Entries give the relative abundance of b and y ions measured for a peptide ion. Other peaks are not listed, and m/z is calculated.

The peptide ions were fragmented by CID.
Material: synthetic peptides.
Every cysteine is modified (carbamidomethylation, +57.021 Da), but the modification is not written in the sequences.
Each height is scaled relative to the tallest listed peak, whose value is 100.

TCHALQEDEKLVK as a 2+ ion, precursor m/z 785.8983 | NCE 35
    246.181  6 (y(2))
    262.086  3 (b(2))
    359.265  7 (y(3))
    399.145  16 (b(3))
    470.182  25 (b(4))
    487.360  12 (y(4))
    542.722  2 (b(9)^2)
    551.311  1 (y(9)^2)
    583.266  26 (b(5))
    586.830  3 (y(10)^2)
    606.769  10 (b(10)^2)
    616.403  23 (y(5))
    655.359  100 (y(11)^2)
    663.311  49 (b(11)^2)
    711.324  19 (b(6))
    712.846  82 (b(12)^2)
    731.430  21 (y(6))
    735.375  10 (y(12)^2)
    840.367  14 (b(7))
    860.472  22 (y(7))
    955.394  33 (b(8))
    988.531  30 (y(8))
    1084.436  23 (b(9))
    1101.615  51 (y(9))
    1172.652  36 (y(10))
    1212.531  11 (b(10))
    1309.711  12 (y(11))
    1325.615  9 (b(11))
    1424.684  11 (b(12))

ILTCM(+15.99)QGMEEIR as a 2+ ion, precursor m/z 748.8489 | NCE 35
    227.175  2 (b(2))
    288.203  9 (y(2))
    328.223  2 (b(3))
    417.246  11 (y(3))
    488.254  1 (b(4))
    505.226  2 (y(8)^2)
    546.288  14 (y(4))
    585.241  14 (y(9)^2)
    635.765  100 (y(10)^2)
    677.329  6 (y(5))
    692.307  11 (y(11)^2)
    734.350  23 (y(6))
    763.348  3 (b(6))
    820.369  2 (b(7))
    862.409  15 (y(7))
    951.410  5 (b(8))
    1009.444  20 (y(8))
    1080.452  6 (b(9))
    1169.475  11 (y(9))
    1209.495  7 (b(10))
    1270.522  19 (y(10))
    1322.579  7 (b(11))

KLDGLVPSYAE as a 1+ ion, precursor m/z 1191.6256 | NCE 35
    357.213  2 (b(3))
    527.319  5 (b(5))
    566.246  38 (y(5))
    626.387  100 (b(6))
    665.314  9 (y(6))
    723.440  3 (b(7))
    810.472  6 (b(8))
    835.420  6 (y(8))
    950.447  1 (y(9))
    973.535  36 (b(9))
    1044.572  42 (b(10))
    1063.531  2 (y(10))

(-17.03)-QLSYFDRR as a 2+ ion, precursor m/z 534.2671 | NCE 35
    175.119  36 (y(1))
    225.123  2 (b(2))
    297.161  11 (y(4)^2)
    312.155  13 (b(3))
    331.220  100 (y(2))
    378.693  9 (y(5)^2)
    422.209  15 (y(6)^2)
    446.247  24 (y(3))
    447.211  36 (b(7)^2)
    475.219  44 (b(4))
    478.751  1 (y(7)^2)
    593.315  5 (y(4))
    622.287  14 (b(5))
    737.314  4 (b(6))
    893.415  28 (b(7))

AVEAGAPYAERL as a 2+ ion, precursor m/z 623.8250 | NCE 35
    288.203  3 (y(2))
    300.155  6 (b(3))
    371.193  8 (b(4))
    374.703  6 (y(6)^2)
    410.222  3 (y(7)^2)
    417.246  4 (y(3))
    428.214  5 (b(5))
    474.251  1 (y(9)^2)
    488.283  4 (y(4))
    499.251  40 (b(6))
    538.772  25 (y(10)^2)
    558.278  15 (b(11)^2)
    588.306  1 (y(11)^2)
    596.304  2 (b(7))
    651.346  2 (y(5))
    748.399  100 (y(6))
    759.367  2 (b(8))
    819.436  13 (y(7))
    830.404  3 (b(9))
    876.457  31 (y(8))
    947.495  17 (y(9))
    959.447  4 (b(10))
    1076.537  7 (y(10))

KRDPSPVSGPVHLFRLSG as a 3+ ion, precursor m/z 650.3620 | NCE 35
    285.203  7 (b(2))
    290.166  3 (y(5)^2)
    292.661  1 (b(5)^2)
    341.188  9 (b(6)^2)
    390.722  24 (b(7)^2)
    400.230  43 (b(3))
    415.238  49 (y(7)^2)
    432.257  16 (y(4))
    434.238  6 (b(8)^2)
    462.749  16 (b(9)^2)
    464.772  6 (y(8)^2)
    497.283  6 (b(4))
    511.275  13 (b(10)^2)
    513.298  37 (y(9)^2)
    541.809  24 (y(10)^2)
    560.809  28 (b(11)^2)
    579.325  93 (y(5))
    584.315  12 (b(5))
    585.325  46 (y(11)^2)
    629.339  85 (b(12)^2)
    634.859  7 (y(12)^2)
    681.368  7 (b(6))
    683.385  39 (y(13)^2)
    685.881  63 (b(13)^2)
    692.409  100 (y(6))
    726.902  12 (y(14)^2)
    759.415  21 (b(14)^2)
    775.428  84 (y(15)^2)
    780.436  31 (b(7))
    829.468  99 (y(7))
    832.941  31 (y(16)^2)
    837.465  13 (b(15)^2)
    867.468  10 (b(8))
    894.007  24 (b(16)^2)
    910.992  12 (y(17)^2)
    924.490  34 (b(9))
    928.536  13 (y(8))
    937.523  1 (b(17)^2)
    1025.589  24 (y(9))
    1082.611  15 (y(10))
    1120.611  24 (b(11))
    1169.643  27 (y(11))
    1268.711  1 (y(12))
    1365.764  3 (y(13))

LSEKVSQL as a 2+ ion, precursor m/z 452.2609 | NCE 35
    132.102  8 (y(1))
    201.123  45 (b(2))
    260.160  11 (y(2))
    330.166  11 (b(3))
    347.193  18 (y(3))
    386.714  69 (b(7)^2)
    395.719  8 (y(7)^2)
    458.261  9 (b(4))
    557.329  26 (b(5))
    574.356  20 (y(5))
    644.361  22 (b(6))
    703.398  100 (y(6))
    772.420  78 (b(7))
    790.430  41 (y(7))

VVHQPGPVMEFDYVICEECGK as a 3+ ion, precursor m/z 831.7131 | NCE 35
    364.165  10 (y(3))
    391.644  3 (y(6)^2)
    407.732  2 (b(8)^2)
    448.186  9 (y(7)^2)
    464.262  2 (b(4))
    473.252  2 (b(9)^2)
    493.208  10 (y(4))
    497.720  3 (y(8)^2)
    537.774  3 (b(10)^2)
    561.314  5 (b(5))
    579.252  5 (y(9)^2)
    611.308  8 (b(11)^2)
    618.336  5 (b(6))
    622.250  19 (y(5))
    636.765  3 (y(10)^2)
    668.821  11 (b(12)^2)
    710.300  14 (y(11)^2)
    715.389  6 (b(7))
    750.353  55 (b(13)^2)
    782.281  52 (y(6))
    799.887  100 (b(14)^2)
    814.457  47 (b(8))
    840.341  3 (y(13)^2)
    856.429  37 (b(15)^2)
    889.875  6 (y(14)^2)
    895.365  59 (y(7))
    936.445  22 (b(16)^2)
    938.402  5 (y(15)^2)
    945.497  6 (b(9))
    966.912  4 (y(16)^2)
    994.433  25 (y(8))
    1000.966  22 (b(17)^2)
    1015.439  6 (y(17)^2)
    1065.487  46 (b(18)^2)
    1074.540  8 (b(10))
    1079.468  3 (y(18)^2)
    1145.502  27 (b(19)^2)
    1147.998  2 (y(19)^2)
    1157.497  11 (y(9))
    1174.013  10 (b(20)^2)
    1221.609  2 (b(11))
    1272.524  12 (y(10))
    1336.635  4 (b(12))
    1419.592  5 (y(11))
    1499.699  4 (b(13))
    1598.767  3 (b(14))

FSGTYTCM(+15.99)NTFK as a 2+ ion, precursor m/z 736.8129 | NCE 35
    235.108  5 (b(2))
    294.181  7 (y(2))
    393.177  10 (b(4))
    395.229  7 (y(3))
    459.196  2 (y(7)^2)
    509.272  9 (y(4))
    540.728  12 (y(8)^2)
    556.240  10 (b(5))
    591.252  7 (y(9)^2)
    619.763  38 (y(10)^2)
    656.307  12 (y(5))
    657.288  9 (b(6))
    816.338  50 (y(6))
    817.319  21 (b(7))
    917.386  100 (y(7))
    964.354  2 (b(8))
    1078.397  2 (b(9))
    1080.449  60 (y(8))
    1179.445  5 (b(10))
    1181.497  7 (y(9))
    1238.518  16 (y(10))
    1326.513  5 (b(11))

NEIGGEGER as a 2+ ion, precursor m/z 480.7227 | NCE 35
    175.119  10 (y(1))
    244.093  47 (b(2))
    245.616  8 (y(4)^2)
    274.127  2 (y(5)^2)
    302.638  3 (y(6)^2)
    304.162  5 (y(2))
    357.177  63 (b(3))
    359.180  9 (y(7)^2)
    361.183  10 (y(3))
    414.198  13 (b(4))
    423.701  12 (y(8)^2)
    471.220  67 (b(5))
    490.226  7 (y(4))
    547.247  15 (y(5))
    600.262  4 (b(6))
    604.269  100 (y(6))
    657.284  3 (b(7))
    717.353  91 (y(7))
    786.326  5 (b(8))
    846.395  3 (y(8))